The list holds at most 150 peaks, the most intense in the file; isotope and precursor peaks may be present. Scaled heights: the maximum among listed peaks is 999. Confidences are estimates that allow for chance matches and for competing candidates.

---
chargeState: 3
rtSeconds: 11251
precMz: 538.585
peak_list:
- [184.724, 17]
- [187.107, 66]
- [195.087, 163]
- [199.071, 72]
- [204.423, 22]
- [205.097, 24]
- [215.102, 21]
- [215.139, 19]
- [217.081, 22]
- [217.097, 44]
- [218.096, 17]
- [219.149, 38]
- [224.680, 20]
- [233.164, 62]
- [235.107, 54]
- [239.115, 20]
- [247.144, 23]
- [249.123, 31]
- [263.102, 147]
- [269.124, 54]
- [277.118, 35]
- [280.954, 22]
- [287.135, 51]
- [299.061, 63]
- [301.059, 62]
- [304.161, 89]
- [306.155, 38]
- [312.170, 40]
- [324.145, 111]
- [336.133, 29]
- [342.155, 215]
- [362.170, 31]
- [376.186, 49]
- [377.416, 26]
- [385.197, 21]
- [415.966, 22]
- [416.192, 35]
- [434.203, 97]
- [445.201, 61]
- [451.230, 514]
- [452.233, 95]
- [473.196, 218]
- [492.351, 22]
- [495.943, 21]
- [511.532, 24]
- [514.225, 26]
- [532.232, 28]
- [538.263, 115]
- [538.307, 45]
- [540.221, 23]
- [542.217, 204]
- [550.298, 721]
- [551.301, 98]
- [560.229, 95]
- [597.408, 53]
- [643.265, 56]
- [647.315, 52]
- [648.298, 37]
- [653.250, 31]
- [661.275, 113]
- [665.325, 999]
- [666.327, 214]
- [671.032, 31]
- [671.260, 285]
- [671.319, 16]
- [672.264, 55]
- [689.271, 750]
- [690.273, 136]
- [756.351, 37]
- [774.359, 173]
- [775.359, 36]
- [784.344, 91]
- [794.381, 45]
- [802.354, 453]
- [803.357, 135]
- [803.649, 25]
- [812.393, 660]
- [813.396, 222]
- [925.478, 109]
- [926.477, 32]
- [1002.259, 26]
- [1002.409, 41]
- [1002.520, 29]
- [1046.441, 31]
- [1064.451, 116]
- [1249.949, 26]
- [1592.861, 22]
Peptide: HGFMSELFDVFER, probability 99%
PTMs: none
Elemental formula: C74H104N18O21S
Theoretical neutral mass: 1612.7344 Da
Explained intensity: 86%
Bonds covered: 10 of 12
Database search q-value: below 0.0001
Organism: Chlorobaculum tepidum
Observed mass: 1612.733 Da
Marked peaks:
y2 304.161
y3 451.230
y4 550.298
y5 665.325
y6 812.393
y7 925.478
b2 195.087
b3 342.155
b4 473.196
b5 560.229
b6 689.271
b7 802.354
b9 1064.451
y2-17 287.135
y3-17 434.203
y5-18 647.315
y5-17 648.298
y6-18 794.381
b3-18 324.145
b5-18 542.217
b6-18 671.260
b6-18^2 336.133
b7-18 784.344
b9-18 1046.441
a4 445.201
a5 532.232
a6 661.275
a7 774.359
int DV-28 187.107
int SE-18 199.071
int GF 205.097
int DV 215.102
int SE 217.081
int VF-28 219.149
int FD-28 235.107
int VF 247.144
int FE-28 249.123
int FD 263.102
int FE 277.118
int FDV 362.170
int LFD 376.186
y3 13C 452.233
y4 13C 551.301
y5 13C 666.327
b6-18 13C 672.264
b6 13C 690.273
a7 13C 775.359
b7 13C 803.357
y6 13C 813.396
y7 13C 926.477

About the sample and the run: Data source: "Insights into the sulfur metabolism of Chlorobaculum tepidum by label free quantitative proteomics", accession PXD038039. The sample comes from Chlorobaculum tepidum TLS. Recorded for this sample: material: whole cell lysate; time: 20 hours post incubation. The protease used was trypsin. The experiment used HCD for fragmentation.